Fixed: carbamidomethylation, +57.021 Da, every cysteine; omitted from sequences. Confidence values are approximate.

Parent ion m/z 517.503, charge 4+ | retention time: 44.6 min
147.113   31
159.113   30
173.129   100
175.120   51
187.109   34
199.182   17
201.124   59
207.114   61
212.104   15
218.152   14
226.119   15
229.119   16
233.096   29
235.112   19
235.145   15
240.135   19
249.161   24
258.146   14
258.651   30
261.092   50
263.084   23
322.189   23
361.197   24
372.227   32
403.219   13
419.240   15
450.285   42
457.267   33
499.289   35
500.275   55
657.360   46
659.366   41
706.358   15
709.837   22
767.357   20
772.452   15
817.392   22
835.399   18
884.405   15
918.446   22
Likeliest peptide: VSISFDGADEKTHDDFRK
How sure: fairly confident, 90%
Modified residues: none
Molecular formula: C89H135N25O32
Calculated monoisotopic mass: 2065.9705 Da
Share of listed intensity explained: 20%
Bond coverage: 8 of 17
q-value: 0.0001
Precursor neutral mass: 2065.983 Da
Ion assignments: y1 (147.113), a2 (159.113), b2 (187.109), y3 (450.285), y12++ (709.837), y13++ (767.357), y6 (817.392), y15++ (884.405), y7 (918.446)

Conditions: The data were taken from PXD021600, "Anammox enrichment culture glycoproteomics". The study covers Candidatus Kuenenia stuttgartensis and Candidatus Brocadia sapporoensis. Conditions of this sample: material: enrichment culture biomass. The protease here was trypsin. Spectra from Q Exactive, fragmentation method HCD.